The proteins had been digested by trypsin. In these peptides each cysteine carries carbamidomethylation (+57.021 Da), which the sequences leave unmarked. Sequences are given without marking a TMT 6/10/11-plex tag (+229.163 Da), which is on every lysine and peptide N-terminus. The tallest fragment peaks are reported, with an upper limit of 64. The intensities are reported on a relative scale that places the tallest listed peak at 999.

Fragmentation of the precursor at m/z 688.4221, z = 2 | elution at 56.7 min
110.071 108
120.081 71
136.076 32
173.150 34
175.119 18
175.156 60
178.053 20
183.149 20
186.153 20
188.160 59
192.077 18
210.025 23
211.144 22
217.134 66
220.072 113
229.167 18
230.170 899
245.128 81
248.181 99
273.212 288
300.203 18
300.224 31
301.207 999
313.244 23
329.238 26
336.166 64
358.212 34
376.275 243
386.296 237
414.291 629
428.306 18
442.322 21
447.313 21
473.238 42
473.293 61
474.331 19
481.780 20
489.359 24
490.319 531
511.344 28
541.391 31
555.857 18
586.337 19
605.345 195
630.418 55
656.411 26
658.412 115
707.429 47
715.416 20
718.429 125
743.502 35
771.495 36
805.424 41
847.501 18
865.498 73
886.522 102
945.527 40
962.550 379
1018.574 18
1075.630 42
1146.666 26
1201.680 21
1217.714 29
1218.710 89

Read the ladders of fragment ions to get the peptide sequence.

The neutral mass of the precursor (m/z 688.4221, 2+) is 1374.830 Da.

y ions: C-terminus first, starting mass water plus a proton (19.018):
y1 376.275: +357.257 = K(+229.16)
y2 490.319: +114.044 = N
y3 605.345: +115.026 = D
y4 718.429: +113.084 = L/I
y5 865.498: +147.069 = F
y6 962.550: +97.052 = P
y7 1075.630: +113.080 = L/I
From: last y ion; to: whole peptide (MH+); difference: 300.21 = A with the terminal +229.16

The b-ion series, read from the N-terminus, with a start of 1.007 (one proton):
b1 301.207: +300.200 = A with the terminal +229.16
b2 414.291: +113.084 = L/I
b3 511.344: +97.053 = P
b4 658.412: +147.068 = F
b5 771.495: +113.083 = L/I
b6 886.522: +115.027 = D
Delta (MH+ - H2O - last b): 471.30 = possibly K(+229.16) + N (order not shown)

The match is the peptide ALPFIDNK. Its calculated mass is 1374.828 Da. The masses do not tell L from I, so that choice is not read from the ladders.

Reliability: high
Peaks accounted for: 120.08 is imm(F) | 183.15 is internal-LP-CO | 211.14 is internal-LP | 217.13 is internal-PF-CO | 230.17 is tag ion | 245.13 is internal-PF | 273.21 is a1 | 301.21 is b1 | 358.21 is internal-LPF | 376.28 is y1 | 386.30 is a2 | 414.29 is b2 | 473.24 is internal-PFID | 473.29 is y2-NH3 | 481.78 is y6++ | 490.32 is y2 | 511.34 is b3 | 605.35 is y3 | 630.42 is a4 | 658.41 is b4 | 718.43 is y4 | 743.50 is a5 | 771.50 is b5 | 865.50 is y5 | 886.52 is b6 | 945.53 is y6-NH3 | 962.55 is y6 | 1075.63 is y7